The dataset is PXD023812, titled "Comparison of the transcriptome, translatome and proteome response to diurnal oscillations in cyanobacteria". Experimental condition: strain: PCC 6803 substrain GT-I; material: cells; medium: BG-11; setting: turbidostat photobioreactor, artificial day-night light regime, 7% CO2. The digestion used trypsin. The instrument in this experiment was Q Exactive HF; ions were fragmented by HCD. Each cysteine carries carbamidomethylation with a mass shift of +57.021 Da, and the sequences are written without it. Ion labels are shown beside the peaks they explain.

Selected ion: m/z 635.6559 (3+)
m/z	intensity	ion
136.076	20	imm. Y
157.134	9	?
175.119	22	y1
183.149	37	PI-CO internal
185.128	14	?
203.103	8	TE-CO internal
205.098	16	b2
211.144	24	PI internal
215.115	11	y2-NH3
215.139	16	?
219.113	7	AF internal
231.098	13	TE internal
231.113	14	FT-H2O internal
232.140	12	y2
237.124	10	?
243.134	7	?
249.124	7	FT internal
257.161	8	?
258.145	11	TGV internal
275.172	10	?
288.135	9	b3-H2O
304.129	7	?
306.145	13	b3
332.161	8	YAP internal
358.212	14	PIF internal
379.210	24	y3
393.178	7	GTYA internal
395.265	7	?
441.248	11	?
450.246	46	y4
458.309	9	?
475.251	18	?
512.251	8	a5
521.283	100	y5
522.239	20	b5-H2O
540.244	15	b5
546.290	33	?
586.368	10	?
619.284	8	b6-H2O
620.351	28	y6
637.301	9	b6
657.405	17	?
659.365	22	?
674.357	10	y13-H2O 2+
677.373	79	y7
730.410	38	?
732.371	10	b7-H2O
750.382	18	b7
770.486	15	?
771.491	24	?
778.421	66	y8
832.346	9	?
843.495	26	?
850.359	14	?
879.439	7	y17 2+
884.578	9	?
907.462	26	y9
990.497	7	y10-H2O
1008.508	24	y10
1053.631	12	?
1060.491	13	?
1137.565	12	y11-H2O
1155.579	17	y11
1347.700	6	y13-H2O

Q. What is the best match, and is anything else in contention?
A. FGTYAPIFTETGVAAFGR
Posterior probability: 0.99
Probable co-eluting peptide: EIAGDGTTTATIIAQALVR/3 at m/z 634.35, with 243.13 -> b2 | 458.31 -> y4 | 586.37 -> y5 | 657.41 -> y6 | 770.49 -> y7